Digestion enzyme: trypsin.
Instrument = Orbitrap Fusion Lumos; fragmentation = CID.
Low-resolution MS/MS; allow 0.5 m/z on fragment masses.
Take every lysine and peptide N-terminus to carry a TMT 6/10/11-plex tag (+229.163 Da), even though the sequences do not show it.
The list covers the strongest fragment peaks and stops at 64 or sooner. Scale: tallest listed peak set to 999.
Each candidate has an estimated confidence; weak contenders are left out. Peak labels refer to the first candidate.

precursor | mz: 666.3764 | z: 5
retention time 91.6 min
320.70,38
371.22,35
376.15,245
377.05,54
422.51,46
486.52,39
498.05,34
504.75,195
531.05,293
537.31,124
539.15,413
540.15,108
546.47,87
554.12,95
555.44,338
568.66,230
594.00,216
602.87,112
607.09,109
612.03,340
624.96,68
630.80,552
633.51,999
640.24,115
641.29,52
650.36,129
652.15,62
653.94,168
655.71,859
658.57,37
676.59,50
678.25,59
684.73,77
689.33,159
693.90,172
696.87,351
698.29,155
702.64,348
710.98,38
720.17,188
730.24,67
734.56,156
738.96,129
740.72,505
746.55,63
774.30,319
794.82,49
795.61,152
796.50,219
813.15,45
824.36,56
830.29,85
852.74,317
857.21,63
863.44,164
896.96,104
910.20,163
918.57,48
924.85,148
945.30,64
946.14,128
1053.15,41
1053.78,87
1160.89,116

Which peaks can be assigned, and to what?
y1	376.15
y2	539.15
y3	640.24
y3^2	320.70
y4^2	371.22
y7^2	504.75
y8^2	555.44
y9^2	612.03
y10^2	676.59
y11^2	720.17
y13^2	813.15
b4	678.25
b7^2	633.51
b11^2	852.74
b15^2	1053.78
b17^2	1160.89
a4	650.36
b12^2 or y15-H2O^2	910.20
y1 M+1	377.05
y2 M+1	540.15
y3 M+1	641.29

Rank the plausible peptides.
TFTVTEKPEVIDASELTPAVTTYK, 99%